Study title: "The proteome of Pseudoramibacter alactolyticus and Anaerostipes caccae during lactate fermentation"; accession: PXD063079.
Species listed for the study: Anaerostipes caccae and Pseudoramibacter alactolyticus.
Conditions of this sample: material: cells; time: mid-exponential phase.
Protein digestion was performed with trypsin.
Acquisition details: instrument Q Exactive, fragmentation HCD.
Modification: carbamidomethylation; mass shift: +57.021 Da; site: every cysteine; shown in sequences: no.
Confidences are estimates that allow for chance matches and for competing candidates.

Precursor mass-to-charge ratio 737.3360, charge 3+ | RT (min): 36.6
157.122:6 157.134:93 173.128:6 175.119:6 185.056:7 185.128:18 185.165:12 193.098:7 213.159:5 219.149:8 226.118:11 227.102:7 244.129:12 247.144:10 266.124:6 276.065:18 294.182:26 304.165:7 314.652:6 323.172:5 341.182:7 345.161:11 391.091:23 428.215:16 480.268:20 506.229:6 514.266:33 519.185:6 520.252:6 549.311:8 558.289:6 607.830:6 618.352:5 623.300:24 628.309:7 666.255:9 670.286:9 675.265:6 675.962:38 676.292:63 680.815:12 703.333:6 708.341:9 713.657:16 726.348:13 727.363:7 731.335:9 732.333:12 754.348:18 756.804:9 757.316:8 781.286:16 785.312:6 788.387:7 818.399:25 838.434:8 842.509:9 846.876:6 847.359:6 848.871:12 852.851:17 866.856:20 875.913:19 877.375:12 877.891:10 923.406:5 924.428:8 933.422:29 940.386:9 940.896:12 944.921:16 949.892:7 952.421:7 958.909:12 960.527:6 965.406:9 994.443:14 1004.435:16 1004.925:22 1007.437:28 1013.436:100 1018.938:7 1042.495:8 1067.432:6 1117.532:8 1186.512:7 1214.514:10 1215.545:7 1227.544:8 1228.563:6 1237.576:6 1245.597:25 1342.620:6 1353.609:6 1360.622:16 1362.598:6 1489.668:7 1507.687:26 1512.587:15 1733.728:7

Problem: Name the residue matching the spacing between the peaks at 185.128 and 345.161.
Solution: The match is cysteine (C) with carbamidomethylation: gap 160.033, residue mass 160.031.

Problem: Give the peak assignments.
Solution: y2 +FK at 294.18; y4 +GY at 514.27; y6 +PN[+0.9840] at 726.35; y10 at 1245.60; y10 2+ at 623.30; y11 +D at 1360.62; y11 2+ at 680.82; y12 +F at 1507.69; y12 2+ at 754.35; y13 2+ +K at 818.40; y14 2+ +D at 875.91; y15 2+ +D at 933.42; y16 2+ +C at 1013.44; y16 3+ at 675.96; y17 3+ +I at 713.66; b2 +AI at 185.13; b3 +C at 345.16; b8 at 965.41; b14 2+ at 848.87; b15 2+ +G at 877.38; b16 2+ +Y at 958.91; y10-NH3 at 1228.56; y11-H2O at 1342.62; y12-H2O at 1489.67; y15-H2O 2+ at 924.43; y16-H2O 2+ at 1004.44; y16-NH3 2+ at 1004.93; a2 at 157.13; p-H2O 3+ at 731.34; int DK at 244.13; int CD at 276.07; int CDD at 391.09; int DDKF at 506.23; int CDDK at 519.19; int SFER at 520.25; y16 3+ 13C at 676.29

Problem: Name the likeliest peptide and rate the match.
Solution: AICDDKFDSFERPN[+0.9840]GYFK
Match confidence: 90%
Other candidates: none in contention